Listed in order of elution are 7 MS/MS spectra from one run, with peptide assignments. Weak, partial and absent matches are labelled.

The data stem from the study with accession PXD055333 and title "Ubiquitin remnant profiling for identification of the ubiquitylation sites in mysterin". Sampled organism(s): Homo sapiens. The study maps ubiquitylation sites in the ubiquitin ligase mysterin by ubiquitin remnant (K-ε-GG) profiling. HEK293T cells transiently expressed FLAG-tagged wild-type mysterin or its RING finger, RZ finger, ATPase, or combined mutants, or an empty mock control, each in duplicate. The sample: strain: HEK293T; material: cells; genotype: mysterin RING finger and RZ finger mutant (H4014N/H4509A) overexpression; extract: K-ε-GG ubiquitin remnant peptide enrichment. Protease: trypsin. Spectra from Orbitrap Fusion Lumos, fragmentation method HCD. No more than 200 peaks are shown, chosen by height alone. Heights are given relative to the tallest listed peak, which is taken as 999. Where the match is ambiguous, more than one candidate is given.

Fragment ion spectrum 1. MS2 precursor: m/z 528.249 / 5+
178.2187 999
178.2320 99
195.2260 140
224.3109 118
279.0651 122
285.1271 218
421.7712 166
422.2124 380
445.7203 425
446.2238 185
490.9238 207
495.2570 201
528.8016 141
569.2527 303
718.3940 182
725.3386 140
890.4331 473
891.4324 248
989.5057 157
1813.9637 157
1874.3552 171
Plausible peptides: {"HQGVM(ox)VGMGQK(gg)DSYVGDEAQSKR": 0.90}
Fragment ions:
ion	m/z
b5 2+	285.1271
b4	422.2124
y8 2+	445.7203
y8 2+ isotope	446.2238
y9 2+	495.2570
b5	569.2527
y6	718.3940
b7	725.3386
y8	890.4331
y8 isotope	891.4324
y9	989.5057

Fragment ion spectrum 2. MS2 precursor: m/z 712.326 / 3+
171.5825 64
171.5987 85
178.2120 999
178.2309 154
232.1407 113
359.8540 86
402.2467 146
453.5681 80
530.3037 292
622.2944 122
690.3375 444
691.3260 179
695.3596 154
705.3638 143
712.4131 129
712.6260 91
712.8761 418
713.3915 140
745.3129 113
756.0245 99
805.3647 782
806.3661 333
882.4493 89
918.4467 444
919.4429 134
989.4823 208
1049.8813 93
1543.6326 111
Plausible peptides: {"EGPNK(gg)TGTSC(cam)ALDC(cam)GAGIGR": 0.90}
Fragment ions:
ion	m/z
y2	232.1407
y4	402.2467
y6	530.3037
b5-H2O	622.2944
y7	690.3375
y8	805.3647
y8 isotope	806.3661
y9	918.4467
y9 isotope	919.4429
y10	989.4823

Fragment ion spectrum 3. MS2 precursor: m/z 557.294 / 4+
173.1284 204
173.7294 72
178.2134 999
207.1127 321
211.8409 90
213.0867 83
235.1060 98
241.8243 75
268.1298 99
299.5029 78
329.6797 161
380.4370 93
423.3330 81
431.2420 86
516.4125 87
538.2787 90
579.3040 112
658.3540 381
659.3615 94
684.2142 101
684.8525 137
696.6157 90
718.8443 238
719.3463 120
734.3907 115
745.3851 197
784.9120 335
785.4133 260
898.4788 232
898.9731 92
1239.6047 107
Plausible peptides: {"ETTVGAVTVTHK(gg)QLTDFHK": 0.60}
Fragment ions:
ion	m/z
b2-H2O	213.0867
y3	431.2420
b7	658.3540
b7 isotope	659.3615
y10 2+	684.8525
y11 2+	734.3907
y12 2+	784.9120
y12 2+ isotope	785.4133
b16 2+	898.4788
b16 2+ isotope	898.9731

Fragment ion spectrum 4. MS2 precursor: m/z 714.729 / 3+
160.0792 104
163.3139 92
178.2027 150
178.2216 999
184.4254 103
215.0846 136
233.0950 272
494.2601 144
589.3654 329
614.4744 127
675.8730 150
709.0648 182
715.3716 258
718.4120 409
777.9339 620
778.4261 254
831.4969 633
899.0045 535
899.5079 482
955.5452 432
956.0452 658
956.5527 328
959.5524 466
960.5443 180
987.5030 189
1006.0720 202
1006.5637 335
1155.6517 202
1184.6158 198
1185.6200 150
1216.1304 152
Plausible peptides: {"MTLK(gg)NREPVQLETLSIR": 0.99}
Fragment ions:
ion	m/z
b2-H2O	215.0846
b2	233.0950
b7 2+	494.2601
y5	589.3654
p-NH3 3+	709.0648
y6	718.4120
y13 2+	777.9339
y7	831.4969
y14 2+	899.0045
y14 2+ isotope	899.5079
y15 2+	955.5452
y15 2+ isotope	956.0452
y15 2+ 2nd isotope	956.5527
y8	959.5524
b7	987.5030
y16 2+	1006.0720

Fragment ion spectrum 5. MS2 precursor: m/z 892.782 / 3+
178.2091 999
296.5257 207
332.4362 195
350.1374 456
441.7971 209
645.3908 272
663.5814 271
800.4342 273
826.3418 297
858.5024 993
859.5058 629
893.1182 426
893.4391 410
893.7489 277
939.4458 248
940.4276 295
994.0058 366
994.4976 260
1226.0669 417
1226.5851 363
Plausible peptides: {"SFDVNKPGC(cam)EVDDLK(gg)GGVAGGSILK": 0.35, "SFDVNK(gg)PGC(cam)EVDDLKGGVAGGSILK": 0.25}
The peaks do not settle the modification site.
Fragment ions under the best match:
ion	m/z
b3	350.1374
y7	645.3908
y10	858.5024
y10 isotope	859.5058

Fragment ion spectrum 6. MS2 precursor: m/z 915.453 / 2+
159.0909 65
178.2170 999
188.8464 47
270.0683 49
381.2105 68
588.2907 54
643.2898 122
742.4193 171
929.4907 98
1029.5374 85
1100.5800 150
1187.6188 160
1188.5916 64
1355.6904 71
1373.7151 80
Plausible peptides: {"(pyro)-QTLMWSATWPK(gg)EVR": 0.90}
Fragment ions:
ion	m/z
imm(W)	159.0909
b5	643.2898
y5	742.4193
y7	1029.5374
y8	1100.5800
y9	1187.6188
y10-H2O	1355.6904
y10	1373.7151

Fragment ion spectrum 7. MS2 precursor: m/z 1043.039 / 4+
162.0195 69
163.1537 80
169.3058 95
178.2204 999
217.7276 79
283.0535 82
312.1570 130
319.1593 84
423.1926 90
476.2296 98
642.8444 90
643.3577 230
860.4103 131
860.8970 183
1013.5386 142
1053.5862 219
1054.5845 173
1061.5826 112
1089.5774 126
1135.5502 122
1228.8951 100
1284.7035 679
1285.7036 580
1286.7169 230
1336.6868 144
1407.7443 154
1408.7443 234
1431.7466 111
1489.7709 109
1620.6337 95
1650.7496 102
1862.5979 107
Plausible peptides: {"K(gg)IQSLGDSKTIPGDTAWLLYDTYGFPVDLTGLIAEEK": 0.40, "KIQSLGDSK(gg)TIPGDTAWLLYDTYGFPVDLTGLIAEEK": 0.15}
The peaks do not settle the modification site.
Fragment ions under the best match:
ion	m/z
y4	476.2296
y12 2+	642.8444
b11 2+	643.3577
b18 2+	1013.5386
b9-H2O	1053.5862
b9-H2O isotope	1054.5845
b19-NH3 2+	1061.5826
y12	1284.7035
y12 isotope	1285.7036
y12 2nd isotope	1286.7169
y13	1431.7466